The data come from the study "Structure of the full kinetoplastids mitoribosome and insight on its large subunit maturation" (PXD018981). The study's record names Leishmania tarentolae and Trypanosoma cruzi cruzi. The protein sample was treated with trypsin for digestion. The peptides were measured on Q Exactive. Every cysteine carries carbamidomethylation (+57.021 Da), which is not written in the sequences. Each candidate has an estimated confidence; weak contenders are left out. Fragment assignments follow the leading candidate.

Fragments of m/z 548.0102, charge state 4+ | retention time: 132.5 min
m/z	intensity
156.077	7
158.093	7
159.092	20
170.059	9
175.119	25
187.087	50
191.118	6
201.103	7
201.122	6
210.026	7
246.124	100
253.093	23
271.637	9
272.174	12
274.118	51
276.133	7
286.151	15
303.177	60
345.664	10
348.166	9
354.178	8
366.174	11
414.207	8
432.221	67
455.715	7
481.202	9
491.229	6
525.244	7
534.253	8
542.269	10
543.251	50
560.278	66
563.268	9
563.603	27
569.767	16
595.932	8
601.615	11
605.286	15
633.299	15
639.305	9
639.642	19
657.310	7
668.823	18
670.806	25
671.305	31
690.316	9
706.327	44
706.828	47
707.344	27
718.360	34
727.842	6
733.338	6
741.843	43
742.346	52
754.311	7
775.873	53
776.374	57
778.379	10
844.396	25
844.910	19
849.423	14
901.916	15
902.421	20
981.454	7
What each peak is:
y1-NH3	158.093
imm. W	159.092
y1	175.119
a2	246.124
int DH	253.093
y4-H2O++	271.637
b2	274.118
int FQ	276.133
y2-NH3	286.151
y2	303.177
y5-NH3++	345.664
y5++	354.178
int LDH	366.174
y3-H2O	414.207
y3	432.221
int LDHD	481.202
y4-H2O	542.269
y4-NH3	543.251
y4	560.278
y14+++	563.268
y15+++	601.615
y10++	633.299
y16+++	639.305
y16+++ 13C	639.642
y11++	668.823
b11++	670.806
b11++ 13C	671.305
y5-NH3	690.316
b12++	706.327
b12++ 13C	706.828
y5	707.344
y12++	718.360
b13-NH3++	733.338
b13++	741.843
b13++ 13C	742.346
b6	754.311
y13++	775.873
y13++ 13C	776.374
y6	778.379
y14++	844.396
y7	849.423
y15++	901.916
y15++ 13C	902.421
Suggested sequence: SWLDHDVARMEAAFQEQR
Posterior probability: 0.99
Mods: none
Molecular formula: C94H141N29O30S
Calculated mass: 2188.0120 Da
Matched intensity: 82%
Bond coverage: 14 of 17
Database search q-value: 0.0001